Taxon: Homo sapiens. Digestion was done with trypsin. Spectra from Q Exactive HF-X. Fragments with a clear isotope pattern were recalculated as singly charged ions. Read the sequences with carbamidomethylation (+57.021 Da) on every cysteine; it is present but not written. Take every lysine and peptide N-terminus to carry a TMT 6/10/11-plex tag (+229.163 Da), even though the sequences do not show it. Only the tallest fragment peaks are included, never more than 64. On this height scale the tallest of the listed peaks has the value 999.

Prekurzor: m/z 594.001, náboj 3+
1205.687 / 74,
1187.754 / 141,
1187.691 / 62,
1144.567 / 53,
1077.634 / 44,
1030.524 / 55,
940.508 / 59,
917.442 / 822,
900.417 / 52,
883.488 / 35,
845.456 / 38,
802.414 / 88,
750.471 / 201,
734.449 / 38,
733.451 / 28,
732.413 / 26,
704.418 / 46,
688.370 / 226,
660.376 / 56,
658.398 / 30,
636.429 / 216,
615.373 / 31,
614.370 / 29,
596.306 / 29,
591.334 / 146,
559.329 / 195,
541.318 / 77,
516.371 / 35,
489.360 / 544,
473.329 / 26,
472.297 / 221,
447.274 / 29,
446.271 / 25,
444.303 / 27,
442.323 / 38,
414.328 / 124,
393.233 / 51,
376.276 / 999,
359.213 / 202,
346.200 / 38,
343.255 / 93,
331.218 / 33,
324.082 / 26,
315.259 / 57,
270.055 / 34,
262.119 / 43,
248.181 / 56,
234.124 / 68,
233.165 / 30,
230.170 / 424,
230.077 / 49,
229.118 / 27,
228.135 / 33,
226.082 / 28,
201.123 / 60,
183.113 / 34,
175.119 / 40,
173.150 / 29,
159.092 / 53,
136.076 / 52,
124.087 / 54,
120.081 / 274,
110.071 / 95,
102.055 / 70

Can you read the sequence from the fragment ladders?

The precursor's neutral mass is 1778.981 Da, given m/z 594.001 and charge 3+.

Starting from water plus a proton (19.018), the y series reads from the C-terminus:
y1 376.276: +357.258 = K(+229.16)
y2 489.360: +113.084 = L/I
y3 636.429: +147.069 = F
y4 750.471: +114.042 = N
Gap between the last y ion and the whole peptide (MH+): 1029.52 = a gap, left open

b ions, from the N-terminus, starting at a proton (1.007):
b1 359.213: +358.206 = E with the terminal +229.16
b2 472.297: +113.084 = L/I
b3 559.329: +87.032 = S
b4 688.370: +129.041 = E
b5 802.414: +114.044 = N
b6 917.442: +115.028 = D
b7 1030.524: +113.082 = L/I
b8 1144.567: +114.043 = N
Last b ion to MH+ minus water: 617.41 = a gap, left open

The assignment is ELSENDLNFIK, and calculation gives its mass as 1778.982 Da. Note that the steps do not separate L from I.

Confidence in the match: 99%
Identified fragments: 376.276 y1, 489.360 y2, 636.429 y3, 750.471 y4, 359.213 b1, 472.297 b2, 559.329 b3, 688.370 b4, 802.414 b5, 917.442 b6, 1030.524 b7, 1144.567 b8, 733.451 y4-NH3, 541.318 b3-H2O, 900.417 b6-NH3, 331.218 a1, 444.303 a2, 660.376 a4, 183.113 int(LS-H2O), 201.123 int(LS), 228.135 int(LN), 229.118 int(DL), 230.077 int(ND), 234.124 int(NF-CO), 262.119 int(NF), 102.055 E immonium, 120.081 F immonium, 230.170 tag ion